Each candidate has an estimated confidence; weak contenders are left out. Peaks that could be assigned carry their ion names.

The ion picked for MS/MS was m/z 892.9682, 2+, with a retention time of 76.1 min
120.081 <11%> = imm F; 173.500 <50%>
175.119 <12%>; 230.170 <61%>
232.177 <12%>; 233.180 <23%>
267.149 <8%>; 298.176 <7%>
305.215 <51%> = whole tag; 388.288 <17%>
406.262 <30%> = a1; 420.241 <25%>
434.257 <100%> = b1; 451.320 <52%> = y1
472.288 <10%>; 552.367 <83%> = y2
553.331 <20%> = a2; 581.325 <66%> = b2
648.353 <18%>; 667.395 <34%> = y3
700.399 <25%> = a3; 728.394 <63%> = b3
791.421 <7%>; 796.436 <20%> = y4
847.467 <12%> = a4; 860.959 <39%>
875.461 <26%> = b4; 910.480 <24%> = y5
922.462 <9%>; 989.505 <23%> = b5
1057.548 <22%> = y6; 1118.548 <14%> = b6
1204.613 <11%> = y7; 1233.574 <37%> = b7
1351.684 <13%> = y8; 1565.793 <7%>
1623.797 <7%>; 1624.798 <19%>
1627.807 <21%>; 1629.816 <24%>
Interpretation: (tmtpro)-EFFFNEDTK(tmtpro)
Match probability: 99%
Mods: a TMTpro tag on the N-terminus and a TMTpro tag on K9
Elemental formula: C71[13C]14H123N13[15N]4O24
Calculated monoisotopic mass: 1783.9278 Da
Precursor mass error: -3.3 ppm
Share of listed intensity explained: 66%
Taxon: Rattus norvegicus
Measured neutral mass: 1783.922 Da
Stretches of unproven order: none

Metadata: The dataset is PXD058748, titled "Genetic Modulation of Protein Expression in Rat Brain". Species of origin: Rattus norvegicus. Conditions of this sample: material: whole brain. The peptides come from proteins digested with trypsin. The measurements used Orbitrap Fusion as the mass spectrometer and HCD for fragmentation.